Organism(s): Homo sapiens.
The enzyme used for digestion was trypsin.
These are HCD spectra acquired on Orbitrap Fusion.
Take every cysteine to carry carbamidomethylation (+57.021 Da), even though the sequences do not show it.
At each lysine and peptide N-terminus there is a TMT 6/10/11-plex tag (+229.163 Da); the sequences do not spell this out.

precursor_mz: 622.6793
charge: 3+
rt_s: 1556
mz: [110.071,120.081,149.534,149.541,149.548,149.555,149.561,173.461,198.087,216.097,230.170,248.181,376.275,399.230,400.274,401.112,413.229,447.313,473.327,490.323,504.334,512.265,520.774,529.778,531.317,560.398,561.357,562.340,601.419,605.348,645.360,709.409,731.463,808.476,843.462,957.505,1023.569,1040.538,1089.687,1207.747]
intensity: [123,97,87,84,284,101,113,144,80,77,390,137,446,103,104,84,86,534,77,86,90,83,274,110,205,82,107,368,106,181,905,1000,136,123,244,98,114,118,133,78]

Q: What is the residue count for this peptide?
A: It has 13 residues.

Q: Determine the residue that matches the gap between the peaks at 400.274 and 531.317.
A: The difference is 131.043, which corresponds to methionine (M), residue mass 131.040.

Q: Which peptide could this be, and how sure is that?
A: VAMNPTNTVFDAK (99%)

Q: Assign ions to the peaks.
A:
- 120.081: immonium F
- 198.087: internal TN-18
- 216.097: internal TN
- 230.170: whole tag
- 376.275: y1
- 400.274: b2
- 447.313: y2
- 531.317: b3
- 562.340: y3
- 645.360: b4
- 709.409: y4
- 808.476: y5
- 843.462: b6
- 957.505: b7
- 1023.569: y7
- 1040.538: b8-18

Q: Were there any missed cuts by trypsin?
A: No missed cleavages.

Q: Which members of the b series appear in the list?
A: b2, b3, b4, b6 and b7.

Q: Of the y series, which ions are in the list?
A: y1, y2, y3, y4, y5 and y7.